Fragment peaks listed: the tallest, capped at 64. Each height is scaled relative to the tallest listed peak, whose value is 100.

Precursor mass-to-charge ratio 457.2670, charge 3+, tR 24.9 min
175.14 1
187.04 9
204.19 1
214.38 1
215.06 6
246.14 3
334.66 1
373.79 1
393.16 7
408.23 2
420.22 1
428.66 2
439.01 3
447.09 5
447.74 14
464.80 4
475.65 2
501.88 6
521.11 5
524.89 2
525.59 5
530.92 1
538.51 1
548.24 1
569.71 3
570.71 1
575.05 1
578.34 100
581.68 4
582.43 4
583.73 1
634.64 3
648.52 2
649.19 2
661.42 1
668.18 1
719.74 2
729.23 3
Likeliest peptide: TINLLQRPTEGK
Chance of being right: 99%
PTMs: none; Calculated monoisotopic mass: 1368.7725 Da; Precursor error: +4.9 ppm; Intensity explained: 56%; Taxon: Trichococcus patagoniensis; Observed mass: 1368.779 Da; Residues whose order the peaks leave open: T1-I2, N3-L4, Q6-K12
Explained peaks:
175.14 1 [n/a]
187.04 9 [y2-NH3 or a2]
204.19 1 [n/a]
214.38 1 [n/a]
215.06 6 [b2]
246.14 3 [n/a]
334.66 1 [n/a]
373.79 1 [n/a]
393.16 7 [n/a]
408.23 2 [y7++]
420.22 1 [n/a]
428.66 2 [n/a]
439.01 3 [n/a]
447.09 5 [n/a]
447.74 14 [n/a]
464.80 4 [y8++]
475.65 2 [n/a]
501.88 6 [n/a]
521.11 5 [n/a]
524.89 2 [n/a]
525.59 5 [n/a]
530.92 1 [n/a]
538.51 1 [n/a]
548.24 1 [n/a]
569.71 3 [n/a]
570.71 1 [n/a]
575.05 1 [n/a]
578.34 100 [y10++]
581.68 4 [n/a]
582.43 4 [n/a]
583.73 1 [n/a]
634.64 3 [n/a]
648.52 2 [n/a]
649.19 2 [n/a]
661.42 1 [n/a]
668.18 1 [n/a]
719.74 2 [n/a]
729.23 3 [n/a]

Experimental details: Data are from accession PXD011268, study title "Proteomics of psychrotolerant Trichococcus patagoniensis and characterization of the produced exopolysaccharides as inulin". Biological source: Trichococcus patagoniensis. Sample conditions: strain: DSM 18806T; material: cells; treatment: growth at 0 °C; extract: French press lysate, in-gel tryptic digest; fraction: gel slice c. The enzyme used for digestion was trypsin. Fragment spectra were generated by CID and measured on LTQ Orbitrap. Low-resolution MS/MS; allow 0.5 m/z on fragment masses.